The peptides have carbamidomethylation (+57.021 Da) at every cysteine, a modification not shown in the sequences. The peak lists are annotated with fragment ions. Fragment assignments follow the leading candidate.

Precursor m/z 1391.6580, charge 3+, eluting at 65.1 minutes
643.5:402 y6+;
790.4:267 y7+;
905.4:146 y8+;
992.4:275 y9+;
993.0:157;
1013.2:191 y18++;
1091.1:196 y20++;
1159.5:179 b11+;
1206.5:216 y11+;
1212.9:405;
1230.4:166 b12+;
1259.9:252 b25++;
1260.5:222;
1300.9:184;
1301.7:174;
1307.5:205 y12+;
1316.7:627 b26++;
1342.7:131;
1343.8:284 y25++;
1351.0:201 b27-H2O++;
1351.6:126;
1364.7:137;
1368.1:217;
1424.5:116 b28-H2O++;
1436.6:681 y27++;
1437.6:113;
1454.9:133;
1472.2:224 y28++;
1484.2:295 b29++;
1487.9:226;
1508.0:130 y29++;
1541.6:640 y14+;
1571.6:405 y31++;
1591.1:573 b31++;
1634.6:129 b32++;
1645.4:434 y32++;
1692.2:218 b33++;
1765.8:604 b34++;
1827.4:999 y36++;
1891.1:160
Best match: INEYPGPLFGAAAGEGCCGAGVEQLISFTDVSDFPTANLK
Confidence: good
Competing matches: none
Mods: only the fixed ones
Molecular formula: C184H278N46O61S2
Calculated mass: 4171.9507 Da
Precursor mass error: +0.4 ppm
Intensity explained: 79%
Bond coverage: 17 of 39
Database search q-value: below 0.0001
Residues whose order the peaks leave open: I1-Y4, P5-L8, G10-A11, G14-E15, G16-A20, G21-V22, E23-L25, S27-F28, D30-V31, P35-K40

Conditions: Taxon: Verticillium longisporum. The enzyme used for digestion was trypsin. Fragmentation was carried out by CID, with LTQ Orbitrap Velos as the instrument. MS2 resolution: low (0.5 m/z tolerance).